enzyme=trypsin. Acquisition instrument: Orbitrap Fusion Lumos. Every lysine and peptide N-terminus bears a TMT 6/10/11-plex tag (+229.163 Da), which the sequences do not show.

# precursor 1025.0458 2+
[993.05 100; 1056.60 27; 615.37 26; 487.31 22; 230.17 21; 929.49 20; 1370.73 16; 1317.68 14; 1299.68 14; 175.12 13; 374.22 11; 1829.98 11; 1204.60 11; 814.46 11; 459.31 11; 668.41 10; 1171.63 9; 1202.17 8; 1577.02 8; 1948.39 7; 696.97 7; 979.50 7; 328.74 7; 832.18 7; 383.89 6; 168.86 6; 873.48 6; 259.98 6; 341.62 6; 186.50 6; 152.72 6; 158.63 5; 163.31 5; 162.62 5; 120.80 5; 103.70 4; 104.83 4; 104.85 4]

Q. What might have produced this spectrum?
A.
1) GSLQAQDTSSLPTVIM[Oxidation]R (confident)

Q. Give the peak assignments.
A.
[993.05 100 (precursor-CH4SO(2+)); 1056.60 27 (y10-CH4SO); 615.37 26 (b4); 487.31 22 (b3); 230.17 21 (tag ion); 929.49 20 (b7); 1370.73 16 (y13-CH4SO); 1317.68 14 (b11); 1299.68 14 (b11-H2O); 175.12 13 (y1); 374.22 11 (b2); 1829.98 11 (?); 1204.60 11 (b10); 814.46 11 (b6); 459.31 11 (a3); 668.41 10 (y6-CH4SO); 1171.63 9 (y11-CH4SO); 1202.17 8 (?); 1577.02 8 (?); 1948.39 7 (?); 696.97 7 (?); 979.50 7 (?); 328.74 7 (?); 832.18 7 (?); 383.89 6 (?); 168.86 6 (?); 873.48 6 (?); 259.98 6 (?); 341.62 6 (?); 186.50 6 (?); 152.72 6 (?); 158.63 5 (?); 163.31 5 (?); 162.62 5 (?); 120.80 5 (?); 103.70 4 (?); 104.83 4 (?); 104.85 4 (?)]

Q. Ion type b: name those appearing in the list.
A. b2, b3, b4, b6, b7, b10 and b11.

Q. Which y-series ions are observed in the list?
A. y1.

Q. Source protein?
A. A-kinase anchoring protein 13 (A0A8C0M3K3), residues 1898 to 1914 (not unique: other genes encoding it, 4).

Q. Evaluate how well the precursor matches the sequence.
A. Taking 1025.0460 as the calculated m/z, the error equals -0.2 ppm.